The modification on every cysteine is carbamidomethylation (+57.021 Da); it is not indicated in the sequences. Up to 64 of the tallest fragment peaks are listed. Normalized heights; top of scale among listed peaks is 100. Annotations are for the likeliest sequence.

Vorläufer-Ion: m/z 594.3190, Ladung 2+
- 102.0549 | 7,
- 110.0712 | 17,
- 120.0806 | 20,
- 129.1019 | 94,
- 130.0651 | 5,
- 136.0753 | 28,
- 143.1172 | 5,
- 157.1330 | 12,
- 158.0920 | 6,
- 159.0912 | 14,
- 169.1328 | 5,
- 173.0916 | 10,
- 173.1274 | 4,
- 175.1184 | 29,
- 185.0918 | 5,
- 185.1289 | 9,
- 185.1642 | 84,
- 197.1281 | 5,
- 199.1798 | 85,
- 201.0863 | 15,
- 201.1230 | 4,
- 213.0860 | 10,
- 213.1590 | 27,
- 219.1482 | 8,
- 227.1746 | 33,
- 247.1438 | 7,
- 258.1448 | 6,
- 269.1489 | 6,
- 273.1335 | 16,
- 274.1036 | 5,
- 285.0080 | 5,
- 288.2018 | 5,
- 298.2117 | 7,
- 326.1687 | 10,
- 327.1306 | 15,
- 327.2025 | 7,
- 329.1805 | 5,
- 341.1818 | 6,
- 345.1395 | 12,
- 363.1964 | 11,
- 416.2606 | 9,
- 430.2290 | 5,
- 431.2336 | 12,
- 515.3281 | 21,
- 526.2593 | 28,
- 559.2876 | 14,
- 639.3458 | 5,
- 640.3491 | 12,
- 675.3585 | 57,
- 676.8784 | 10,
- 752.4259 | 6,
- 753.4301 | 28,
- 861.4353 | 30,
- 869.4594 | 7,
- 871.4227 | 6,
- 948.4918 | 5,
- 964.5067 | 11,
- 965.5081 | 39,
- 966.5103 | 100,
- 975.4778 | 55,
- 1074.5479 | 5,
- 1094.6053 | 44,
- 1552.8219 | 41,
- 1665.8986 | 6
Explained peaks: y1 175.1184 | y2 288.2018 | y3 416.2606 | y4 515.3281 | y5 675.3585 | y6 861.4353 | y7 975.4778 | y8 1074.5479 | b2 213.1590 | b3 327.2025 | y1-NH3 158.0920 | a2 185.1642 | Imm-W 159.0912
Match: LVNWCVQLR
Confidence: very high, 99%
Other contenders: none
Modified residues: only the fixed ones | Molecular formula: C53H86N16O13S | Theoretical neutral mass: 1186.6281 Da | Error: -3.9 ppm | Matched intensity: 29% | Bonds covered: 8 of 8 | From protein: Valine--tRNA ligase, mitochondrial (DASC09_010410, A0AAV5QGC9) | Neutral mass: 1186.623 Da

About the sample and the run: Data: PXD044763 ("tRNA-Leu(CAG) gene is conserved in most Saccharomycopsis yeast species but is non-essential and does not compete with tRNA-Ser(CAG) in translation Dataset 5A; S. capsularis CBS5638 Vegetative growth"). Derived from Saccharomycopsis capsularis. Sample conditions: strain: CBS5638; material: cells; time: 3 days (vegetative growth); medium: YPD agar. The proteins underwent trypsin digestion. MS used: Q Exactive. Processing: isotope clusters collapsed and converted to charge 1; other peaks left as measured.